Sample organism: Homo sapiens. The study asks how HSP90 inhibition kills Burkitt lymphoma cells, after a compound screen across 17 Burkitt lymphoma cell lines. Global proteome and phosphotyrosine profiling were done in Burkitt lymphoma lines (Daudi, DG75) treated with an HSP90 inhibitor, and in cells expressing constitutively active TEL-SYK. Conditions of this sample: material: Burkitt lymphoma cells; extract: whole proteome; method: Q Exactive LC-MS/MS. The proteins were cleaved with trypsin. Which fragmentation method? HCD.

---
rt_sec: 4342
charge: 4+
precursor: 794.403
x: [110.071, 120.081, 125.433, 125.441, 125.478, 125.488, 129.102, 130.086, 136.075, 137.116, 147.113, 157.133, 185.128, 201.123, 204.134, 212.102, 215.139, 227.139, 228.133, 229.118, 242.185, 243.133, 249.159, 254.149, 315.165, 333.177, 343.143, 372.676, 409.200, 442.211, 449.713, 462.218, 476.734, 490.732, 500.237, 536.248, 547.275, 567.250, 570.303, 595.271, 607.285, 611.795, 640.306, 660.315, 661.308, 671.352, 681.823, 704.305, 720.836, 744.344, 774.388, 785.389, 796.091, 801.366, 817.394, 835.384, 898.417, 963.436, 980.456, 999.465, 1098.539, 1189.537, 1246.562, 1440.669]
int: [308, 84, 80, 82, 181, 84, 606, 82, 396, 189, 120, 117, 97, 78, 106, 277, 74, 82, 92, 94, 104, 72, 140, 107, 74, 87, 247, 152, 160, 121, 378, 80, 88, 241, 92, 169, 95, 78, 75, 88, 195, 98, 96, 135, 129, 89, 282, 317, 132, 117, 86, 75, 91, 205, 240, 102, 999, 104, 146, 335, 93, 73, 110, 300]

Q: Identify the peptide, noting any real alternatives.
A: (+43.01)-ALSDHHIYLEGTLLKPNMVTPGHAC(+57.02)TQK
ID confidence: firm
Alternative assignments: -

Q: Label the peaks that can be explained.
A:
y1+: 147.11
y4+: 536.25
y5+: 607.29
y6+: 744.34
y6++: 372.68
y7+: 801.37
y8+: 898.42
y8++: 449.71
y9+: 999.47
y9++: 500.24
y10+: 1098.54
y13+: 1440.67
y13++: 720.84
b2+: 228.13
b3+: 315.17
b5+: 567.25
b6+: 704.31
b7+: 817.39
b7++: 409.20
b8+: 980.46
b8++: 490.73
b9++: 547.28
b10++: 611.80
b11++: 640.31
y1-H2O+: 129.10
y1-NH3+: 130.09
b12-H2O++: 681.82
int(LS): 201.12
int(PN): 212.10
int(TL): 215.14
int(LK): 242.19
int(LE): 243.13
int(PNM): 343.14
int(PNMV): 442.21
immonium H: 110.07
immonium Y: 136.08

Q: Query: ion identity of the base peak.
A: The signal at m/z 898.417 is annotated y8+: the last 8 residues (PGHACTQK), charge 1+.

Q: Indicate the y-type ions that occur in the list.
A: y1, y4, y5, y6, y7, y8, y9, y10 and y13.

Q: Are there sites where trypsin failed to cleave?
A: None were missed.